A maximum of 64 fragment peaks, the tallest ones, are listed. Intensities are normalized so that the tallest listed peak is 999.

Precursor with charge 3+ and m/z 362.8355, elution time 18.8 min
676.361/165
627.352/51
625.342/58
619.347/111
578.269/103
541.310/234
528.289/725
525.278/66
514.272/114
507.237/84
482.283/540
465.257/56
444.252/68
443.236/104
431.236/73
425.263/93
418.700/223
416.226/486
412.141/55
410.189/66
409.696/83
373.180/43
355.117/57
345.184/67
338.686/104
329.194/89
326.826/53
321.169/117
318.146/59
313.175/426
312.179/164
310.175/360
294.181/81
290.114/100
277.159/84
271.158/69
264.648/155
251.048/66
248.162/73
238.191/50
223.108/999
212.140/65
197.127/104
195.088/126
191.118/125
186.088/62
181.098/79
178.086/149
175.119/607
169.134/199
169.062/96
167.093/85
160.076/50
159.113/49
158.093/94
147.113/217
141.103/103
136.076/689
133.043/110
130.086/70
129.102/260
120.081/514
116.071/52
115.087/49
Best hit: SYC[+57.0215]GHGIHR
Reliability: confident
Chemical formula: C45H67N17O13S
Backbone bonds with an ion: 7 of 8
Peak labels:
133.04,C(cam) immonium
136.08,Y immonium
158.09,y1-NH3
175.12,y1
223.11,a2
310.18,y5 2+
312.18,y2
338.69,y6 2+
355.12,internal-C[+57.0215]GH
410.19,y7-NH3 2+
412.14,internal-C[+57.0215]GHG
418.70,y7 2+
425.26,y3
465.26,y4-NH3
482.28,y4
619.35,y5
676.36,y6

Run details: This one is from Bombyx mori. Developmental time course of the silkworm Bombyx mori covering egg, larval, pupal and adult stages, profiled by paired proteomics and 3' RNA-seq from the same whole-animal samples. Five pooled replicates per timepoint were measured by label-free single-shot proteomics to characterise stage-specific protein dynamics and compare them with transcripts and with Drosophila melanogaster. The digest was prepared with trypsin. Instrument: Orbitrap Exploris 480; fragmentation: HCD.